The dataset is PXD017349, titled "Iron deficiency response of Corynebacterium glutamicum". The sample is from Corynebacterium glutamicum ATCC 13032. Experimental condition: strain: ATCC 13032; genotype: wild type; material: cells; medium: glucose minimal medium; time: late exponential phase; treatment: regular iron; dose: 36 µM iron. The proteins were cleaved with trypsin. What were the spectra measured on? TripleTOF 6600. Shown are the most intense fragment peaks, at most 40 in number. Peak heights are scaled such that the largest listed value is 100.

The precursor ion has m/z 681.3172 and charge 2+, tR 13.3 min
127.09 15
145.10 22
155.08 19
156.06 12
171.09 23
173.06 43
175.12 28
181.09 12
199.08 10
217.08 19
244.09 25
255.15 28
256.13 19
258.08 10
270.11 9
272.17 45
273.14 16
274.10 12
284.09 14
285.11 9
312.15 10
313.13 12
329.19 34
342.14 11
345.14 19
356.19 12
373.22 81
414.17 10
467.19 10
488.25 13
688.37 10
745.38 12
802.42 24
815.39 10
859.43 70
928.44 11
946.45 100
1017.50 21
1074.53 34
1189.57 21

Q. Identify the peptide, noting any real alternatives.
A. ATDGASGGGTVDTPR
How sure: 99%

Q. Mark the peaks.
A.
145.10 → a2
155.08 → b2-18
175.12 → y1
244.09 → internal DGA
255.15 → y2-17
270.11 → b3-18
272.17 → y2
274.10 → internal TDG
345.14 → b4
356.19 → y3-17
373.22 → y3
488.25 → y4
688.37 → y6
745.38 → y7
802.42 → y8
859.43 → y9
928.44 → y10-18
946.45 → y10
1017.50 → y11
1074.53 → y12

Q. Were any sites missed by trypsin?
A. It has none.

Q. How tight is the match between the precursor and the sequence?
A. Calculated m/z: 681.3182; error: -1.5 ppm.

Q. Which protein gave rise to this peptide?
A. ABC-type transporter, periplasmic component (Cgl0030, Q8NUA9), residues 29 to 43.

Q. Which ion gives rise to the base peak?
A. m/z: 946.45 | Ion: y10 | Description: the last 10 residues (SGGGTVDTPR), charge 1+